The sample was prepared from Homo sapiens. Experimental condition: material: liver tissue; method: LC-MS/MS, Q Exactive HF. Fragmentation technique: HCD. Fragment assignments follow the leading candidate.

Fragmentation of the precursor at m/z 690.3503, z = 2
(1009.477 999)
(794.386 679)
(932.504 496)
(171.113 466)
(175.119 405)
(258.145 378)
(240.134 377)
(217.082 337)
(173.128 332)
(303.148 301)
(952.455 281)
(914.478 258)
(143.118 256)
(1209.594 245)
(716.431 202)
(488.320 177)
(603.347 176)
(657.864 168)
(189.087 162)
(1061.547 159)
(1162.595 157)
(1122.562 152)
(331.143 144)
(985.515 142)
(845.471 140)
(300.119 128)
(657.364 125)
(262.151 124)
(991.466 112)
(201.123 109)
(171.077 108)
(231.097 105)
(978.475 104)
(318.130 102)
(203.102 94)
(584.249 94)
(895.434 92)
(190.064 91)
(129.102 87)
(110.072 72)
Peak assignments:
143.12 → a2
171.11 → b2
173.13 → SL-CO internal
175.12 → y1
201.12 → SL internal
240.13 → b3-H2O
258.15 → b3
584.25 → y4
794.39 → y6
895.43 → y7
952.46 → y8
991.47 → y9-H2O
1009.48 → y9
1122.56 → y10
1209.59 → y11
Ranked matches:
* VASLGGTPLYMDR (prob. 99%)
Elemental formula: C60H98N16O19S; Calculated mass: 1378.6915 Da; Precursor error: -3.9 ppm; Share of listed intensity explained: 54%